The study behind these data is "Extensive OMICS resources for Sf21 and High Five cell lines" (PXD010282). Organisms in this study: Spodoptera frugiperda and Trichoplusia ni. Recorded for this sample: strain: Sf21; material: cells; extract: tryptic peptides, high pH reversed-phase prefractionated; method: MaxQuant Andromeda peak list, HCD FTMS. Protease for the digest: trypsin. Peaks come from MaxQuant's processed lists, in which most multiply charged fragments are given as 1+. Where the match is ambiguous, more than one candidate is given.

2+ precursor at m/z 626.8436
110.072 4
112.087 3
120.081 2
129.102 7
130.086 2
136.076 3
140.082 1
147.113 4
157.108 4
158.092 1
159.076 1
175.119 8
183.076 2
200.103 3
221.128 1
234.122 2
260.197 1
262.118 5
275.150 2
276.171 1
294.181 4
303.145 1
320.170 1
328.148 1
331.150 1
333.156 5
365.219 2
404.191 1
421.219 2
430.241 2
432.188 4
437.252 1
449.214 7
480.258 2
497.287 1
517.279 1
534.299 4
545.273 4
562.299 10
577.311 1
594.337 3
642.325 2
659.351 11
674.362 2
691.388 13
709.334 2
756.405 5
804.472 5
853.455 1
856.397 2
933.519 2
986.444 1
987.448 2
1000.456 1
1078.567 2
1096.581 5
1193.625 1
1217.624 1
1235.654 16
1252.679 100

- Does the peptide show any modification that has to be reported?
  No reportable modification.

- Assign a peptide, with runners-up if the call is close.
  RYELPPPPAGR (prob. 99%)

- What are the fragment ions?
  112.087: Imm-R-NH3, 136.076: Imm-Y, 157.108: y1-H2O, 158.092: y1-NH3, 175.119: y1, 303.145: b2-NH3, 320.170: b2, 421.219: a3, 432.188: b3-NH3, 449.214: b3, 480.258: y5-NH3, 497.287: y5, 517.279: internal PPPPAG, 545.273: b4-NH3, 562.299: b4, 577.311: y6-NH3, 594.337: y6, 642.325: b5-NH3, 659.351: b5, 674.362: y7-NH3, 691.388: y7, 756.405: b6, 804.472: y8, 853.455: b7, 933.519: y9, 1078.567: b10, 1096.581: y10, 1252.679: parent

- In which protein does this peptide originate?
  Pre-mRNA-splicing factor SPF27 (SFRICE_009170, A0A2H1WFY7, Spodoptera frugiperda), residues 80 to 90; number of other genes with the same peptide: 2.